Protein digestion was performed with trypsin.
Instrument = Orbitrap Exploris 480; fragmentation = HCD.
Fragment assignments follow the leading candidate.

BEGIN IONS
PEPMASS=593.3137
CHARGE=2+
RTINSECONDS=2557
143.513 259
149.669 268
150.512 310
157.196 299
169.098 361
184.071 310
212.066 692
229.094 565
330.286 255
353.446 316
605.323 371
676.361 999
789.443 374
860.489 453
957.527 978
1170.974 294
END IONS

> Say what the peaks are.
{"y4": 605.323, "y5": 676.361, "y6": 789.443, "y7": 860.489, "y8": 957.527, "b2": 229.094, "b2-NH3": 212.066, "internal PA": 169.098}

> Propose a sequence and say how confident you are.
NNPAIALMWR
How sure: 99%

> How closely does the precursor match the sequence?
The calculated m/z equals 593.3135; accordingly, the error equals +0.3 ppm.

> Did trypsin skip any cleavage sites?
There are none.